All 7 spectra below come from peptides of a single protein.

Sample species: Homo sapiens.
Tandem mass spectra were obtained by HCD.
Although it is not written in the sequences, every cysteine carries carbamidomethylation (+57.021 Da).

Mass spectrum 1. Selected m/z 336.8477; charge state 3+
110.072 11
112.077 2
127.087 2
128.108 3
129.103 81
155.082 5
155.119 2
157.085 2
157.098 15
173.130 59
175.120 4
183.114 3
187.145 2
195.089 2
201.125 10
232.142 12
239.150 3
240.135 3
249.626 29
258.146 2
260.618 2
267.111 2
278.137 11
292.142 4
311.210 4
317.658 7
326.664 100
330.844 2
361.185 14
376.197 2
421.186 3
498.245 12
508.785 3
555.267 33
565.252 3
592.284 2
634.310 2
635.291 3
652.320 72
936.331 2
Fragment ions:
175.12 y1+ +R
232.14 y2+ +G
361.19 y3+ +E
498.25 y4+ +H
249.63 y4++
555.27 y5+ +G
278.14 y5++
652.32 y6+ +P
326.66 y6++
376.20 y7++ +V
157.10 b2+ +GV
258.15 b3+ +T
634.31 y6-H2O+
635.29 y6-NH3+
317.66 y6-H2O++
240.14 b3-H2O+
129.10 a2+
330.84 precursor-H2O+++
127.09 int(PG-CO)
155.08 int(PG)
173.13 int(VT-CO)
183.11 int(VT-H2O)
195.09 int(GH)
201.13 int(VT)
267.11 int(HE)
292.14 int(PGH)
421.19 int(PGHE)
110.07 Imm-H
Sequences that fit:
1) GVTVPGHEGR | almost certain, 99%

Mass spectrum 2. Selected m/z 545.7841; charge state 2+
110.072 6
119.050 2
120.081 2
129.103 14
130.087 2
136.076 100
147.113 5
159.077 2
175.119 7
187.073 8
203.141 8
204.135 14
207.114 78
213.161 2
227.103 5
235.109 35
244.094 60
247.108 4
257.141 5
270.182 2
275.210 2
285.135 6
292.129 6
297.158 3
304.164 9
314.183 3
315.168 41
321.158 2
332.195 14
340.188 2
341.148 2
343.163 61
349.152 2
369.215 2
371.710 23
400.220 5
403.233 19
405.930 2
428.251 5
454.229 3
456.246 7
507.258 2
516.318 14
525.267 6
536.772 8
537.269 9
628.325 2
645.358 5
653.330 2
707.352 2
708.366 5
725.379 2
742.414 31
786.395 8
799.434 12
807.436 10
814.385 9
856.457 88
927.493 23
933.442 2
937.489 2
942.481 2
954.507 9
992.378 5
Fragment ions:
147.11 y1+ +K
204.14 y2+ +G
332.20 y3+ +Q
403.23 y4+ +A
516.32 y5+ +L
645.36 y6+ +E
742.41 y7+ +P
371.71 y7++
799.43 y8+ +G
400.22 y8++
856.46 y9+ +G
927.49 y10+ +A
235.11 b2+ +YA
292.13 b3+ +G
349.15 b4+ +G
129.10 y1-H2O+
130.09 y1-NH3+
314.18 y3-H2O+
315.17 y3-NH3+
725.38 y7-NH3+
207.11 a2+
321.16 a4+
536.77 precursor-H2O++
537.27 precursor-NH3++
227.10 int(PE)
340.19 int(PEL)
341.15 int(GGPE)
136.08 Imm-Y
Sequences that fit:
1) YAGGPELAQGK | almost certain, 99%

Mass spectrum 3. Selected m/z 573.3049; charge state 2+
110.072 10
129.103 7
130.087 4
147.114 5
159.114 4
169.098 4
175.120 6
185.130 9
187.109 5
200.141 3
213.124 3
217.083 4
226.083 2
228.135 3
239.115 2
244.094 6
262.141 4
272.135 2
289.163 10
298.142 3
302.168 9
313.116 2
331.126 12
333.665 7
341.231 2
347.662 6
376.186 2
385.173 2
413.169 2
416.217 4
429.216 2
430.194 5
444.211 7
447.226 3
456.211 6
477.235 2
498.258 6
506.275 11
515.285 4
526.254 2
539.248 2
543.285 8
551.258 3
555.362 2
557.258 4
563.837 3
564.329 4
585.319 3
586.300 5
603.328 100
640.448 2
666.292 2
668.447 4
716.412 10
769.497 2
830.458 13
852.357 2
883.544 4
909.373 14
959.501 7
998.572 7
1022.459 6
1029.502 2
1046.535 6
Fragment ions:
175.12 y1+ +R
506.28 y4+ +PYA
603.33 y5+ +P
302.17 y5++
716.41 y6+ +L
830.46 y7+ +N
959.50 y8+ +E
1046.54 y9+ +S
187.11 b2+ +VS
430.19 b4+ +EN
543.29 b5+ +L
586.30 y5-NH3+
1029.50 y9-NH3+
169.10 b2-H2O+
298.14 b3-H2O+
413.17 b4-NH3+
526.25 b5-NH3+
159.11 a2+
515.29 a5+
200.14 int(NL-CO)
217.08 int(SE)
226.08 int(EN-H2O)
228.14 int(NL)
244.09 int(EN)
313.12 int(SEN-H2O)
331.13 int(SEN)
429.22 int(PPYA)
444.21 int(SENL)
Sequences that fit:
1) VSENLPPYAR | almost certain, 99%

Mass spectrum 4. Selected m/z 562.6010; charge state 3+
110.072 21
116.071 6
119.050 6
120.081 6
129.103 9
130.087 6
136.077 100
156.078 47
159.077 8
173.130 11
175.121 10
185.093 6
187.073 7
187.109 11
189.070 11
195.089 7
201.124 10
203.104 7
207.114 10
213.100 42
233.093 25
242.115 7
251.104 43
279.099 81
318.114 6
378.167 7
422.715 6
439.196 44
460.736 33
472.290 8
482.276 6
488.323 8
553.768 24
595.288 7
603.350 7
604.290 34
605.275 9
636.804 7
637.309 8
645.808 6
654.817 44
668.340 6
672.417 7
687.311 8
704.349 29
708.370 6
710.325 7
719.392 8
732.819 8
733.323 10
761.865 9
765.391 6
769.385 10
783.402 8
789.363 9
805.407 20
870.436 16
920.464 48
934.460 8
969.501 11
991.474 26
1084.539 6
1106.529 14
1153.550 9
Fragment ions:
156.08 y1+ +H
213.10 y2+ +G
439.20 y4+ +PQ[Deamidated]
710.33 y6+ +RD
920.46 y8+ +PI
460.74 y8++
1106.53 y10+ +GE
553.77 y10++
604.29 y11++ +T
654.82 y12++ +T
704.35 y13++ +V
761.87 y14++ +D
279.10 b2+ +YD
378.17 b3+ +V
195.09 y2-H2O+
805.41 y7-H2O+
595.29 y11-H2O++
645.81 y12-H2O++
251.10 a2+
159.08 int(TG)
173.13 int(VT-CO)
185.09 int(TT-H2O)
187.07 int(GE)
201.12 int(VT)
203.10 int(TT)
482.28 int(PIRD)
708.37 int(PIRDPQ[Deamidated])
110.07 Imm-H
136.08 Imm-Y
Sequences that fit:
1) YDVTTGEPIRDPQ[Deamidated]GH | almost certain, 99%

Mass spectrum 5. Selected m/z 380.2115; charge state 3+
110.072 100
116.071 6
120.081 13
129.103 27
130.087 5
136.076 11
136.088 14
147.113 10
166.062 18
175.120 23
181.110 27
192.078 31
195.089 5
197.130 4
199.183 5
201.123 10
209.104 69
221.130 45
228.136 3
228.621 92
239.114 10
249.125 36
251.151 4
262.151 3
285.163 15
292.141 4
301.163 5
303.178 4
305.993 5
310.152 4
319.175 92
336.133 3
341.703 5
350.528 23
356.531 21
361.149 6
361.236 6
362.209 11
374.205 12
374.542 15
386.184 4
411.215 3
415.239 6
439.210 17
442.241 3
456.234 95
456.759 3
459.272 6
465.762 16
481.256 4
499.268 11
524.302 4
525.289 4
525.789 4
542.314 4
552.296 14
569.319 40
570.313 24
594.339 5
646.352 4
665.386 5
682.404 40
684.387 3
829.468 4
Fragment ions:
175.12 y1+ +R
262.15 y2+ +S
319.18 y3+ +G
456.23 y4+ +H
228.62 y4++
569.32 y5+ +I
285.16 y5++
682.40 y6+ +L
341.70 y6++
829.47 y7+ +F
415.24 y7++
465.76 y8++ +T
356.53 y9+++ +H
209.10 b2+ +AH
310.15 b3+ +T
570.31 b5+ +FL
301.16 y3-H2O+
456.76 y8-H2O++
525.29 y9-H2O++
292.14 b3-H2O+
439.21 b4-H2O+
552.30 b5-H2O+
665.39 b6-H2O+
181.11 a2+
542.31 a5+
374.21 precursor-H2O+++
195.09 int(HG)
221.13 int(TF-CO)
239.11 int(HT)
249.13 int(TF)
251.15 int(IH)
362.21 int(TFL)
386.18 int(HTF)
499.27 int(HTFL)
110.07 Imm-H
120.08 Imm-F
374.54 precursor-H2O+++ isotope
525.79 y9-H2O++ isotope
Sequences that fit:
1) AHTFLIHGSR | almost certain, 99%

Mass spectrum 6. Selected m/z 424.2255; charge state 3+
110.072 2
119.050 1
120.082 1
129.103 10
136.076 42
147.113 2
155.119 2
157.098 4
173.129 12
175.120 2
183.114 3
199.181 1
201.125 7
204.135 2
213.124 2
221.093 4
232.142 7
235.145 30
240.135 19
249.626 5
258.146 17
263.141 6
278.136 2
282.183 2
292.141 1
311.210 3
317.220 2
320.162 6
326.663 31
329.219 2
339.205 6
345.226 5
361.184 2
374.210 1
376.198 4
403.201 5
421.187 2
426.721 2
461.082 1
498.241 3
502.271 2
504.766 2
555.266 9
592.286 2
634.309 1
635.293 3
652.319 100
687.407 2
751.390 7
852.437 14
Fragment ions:
175.12 y1+ +R
232.14 y2+ +G
361.18 y3+ +E
498.24 y4+ +H
249.63 y4++
555.27 y5+ +G
278.14 y5++
652.32 y6+ +P
326.66 y6++
751.39 y7+ +V
376.20 y7++
852.44 y8+ +T
426.72 y8++
504.77 y10++ +GV
263.14 b2+ +VY
320.16 b3+ +G
634.31 y6-H2O+
635.29 y6-NH3+
502.27 b5-H2O+
235.15 a2+
129.10 int(GV-CO)
157.10 int(GV)
173.13 int(VT-CO)
183.11 int(VT-H2O)
201.13 int(VT)
221.09 int(YG)
240.14 int(GVT-H2O)
258.15 int(GVT)
292.14 int(PGH)
421.19 int(PGHE)
110.07 Imm-H
136.08 Imm-Y
Sequences that fit:
1) VYGVTVPGHEGR | almost certain, 99%

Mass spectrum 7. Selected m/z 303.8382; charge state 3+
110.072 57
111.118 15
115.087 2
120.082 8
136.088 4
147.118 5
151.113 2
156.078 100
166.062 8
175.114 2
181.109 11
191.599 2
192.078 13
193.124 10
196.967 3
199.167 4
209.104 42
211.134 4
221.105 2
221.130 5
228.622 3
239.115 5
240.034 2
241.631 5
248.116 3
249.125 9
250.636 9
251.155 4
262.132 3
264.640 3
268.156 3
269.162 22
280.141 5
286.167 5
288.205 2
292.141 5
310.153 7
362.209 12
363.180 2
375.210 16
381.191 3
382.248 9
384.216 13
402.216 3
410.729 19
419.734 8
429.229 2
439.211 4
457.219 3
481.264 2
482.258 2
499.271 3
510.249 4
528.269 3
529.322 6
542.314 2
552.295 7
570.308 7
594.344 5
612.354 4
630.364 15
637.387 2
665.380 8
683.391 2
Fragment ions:
156.08 y1+ +H
269.16 y2+ +I
382.25 y3+ +L
529.32 y4+ +F
630.36 y5+ +T
384.22 y6++ +H
419.73 y7++ +A
280.14 b3+ +AAH
381.19 b4+ +T
612.35 y5-H2O+
375.21 y6-H2O++
410.73 y7-H2O++
262.13 b3-H2O+
363.18 b4-H2O+
510.25 b5-H2O+
115.09 a2+
181.11 int(AH-CO)
209.10 int(AH)
221.11 int(HT-H2O)
221.13 int(TF-CO)
239.12 int(HT)
249.13 int(TF)
292.14 int(AHT-H2O)
310.15 int(AHT)
362.21 int(TFL)
457.22 int(AHTF)
499.27 int(HTFL)
110.07 Imm-H
120.08 Imm-F
Sequences that fit:
1) AAHTFLIH | almost certain, 99%

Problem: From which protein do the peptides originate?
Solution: Long-chain fatty acid transport protein 3 (SLC27A3, Q5K4L6).

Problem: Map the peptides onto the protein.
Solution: AAHTFLIH (79-86), AHTFLIHGSR (80-89), YDVTTGEPIRDPQGH (462-476), YAGGPELAQGK (501-511), VYGVTVPGHEGR (575-586), GVTVPGHEGR (577-586), VSENLPPYAR (609-618).

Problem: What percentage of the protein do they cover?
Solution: They cover 9% of the protein, 59 of its 683 residues.